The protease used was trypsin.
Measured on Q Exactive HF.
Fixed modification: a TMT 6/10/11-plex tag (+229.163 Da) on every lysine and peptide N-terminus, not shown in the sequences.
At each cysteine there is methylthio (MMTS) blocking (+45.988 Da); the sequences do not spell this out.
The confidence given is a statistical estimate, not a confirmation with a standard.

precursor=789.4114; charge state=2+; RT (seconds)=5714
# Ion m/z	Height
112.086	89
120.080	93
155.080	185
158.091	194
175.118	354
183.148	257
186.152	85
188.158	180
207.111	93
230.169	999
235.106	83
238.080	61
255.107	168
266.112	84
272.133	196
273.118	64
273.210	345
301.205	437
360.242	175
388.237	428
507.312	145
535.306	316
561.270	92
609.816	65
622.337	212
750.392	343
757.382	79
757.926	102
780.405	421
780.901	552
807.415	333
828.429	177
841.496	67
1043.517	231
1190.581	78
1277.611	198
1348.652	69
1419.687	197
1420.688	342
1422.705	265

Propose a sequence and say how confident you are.
1) ASFSQGPINSANR, near certain, 99%

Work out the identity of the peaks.
175.118 → y1
561.270 → y5
828.429 → y8
1043.517 → y10
1190.581 → y11
1277.611 → y12
301.205 → b1
388.237 → b2
535.306 → b3
622.337 → b4
750.392 → b5
807.415 → b6
158.091 → y1-NH3
272.133 → y2-NH3
273.210 → a1
360.242 → a2
507.312 → a3
780.405 → precursor-H2O++
780.901 → precursor-NH3++
155.080 → int GP
207.111 → int SF-CO
235.106 → int SF
255.107 → int SQG-H2O
273.118 → int SQG
112.086 → R-NH3 immonium
120.080 → F immonium
230.169 → intact tag

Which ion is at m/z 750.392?
It is b5 at m/z 750.392: the first 5 residues (ASFSQ), charge 1+.

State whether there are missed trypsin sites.
Missed cleavages: none.

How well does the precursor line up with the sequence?
theoretical_mz=789.4153; error=-4.9 ppm.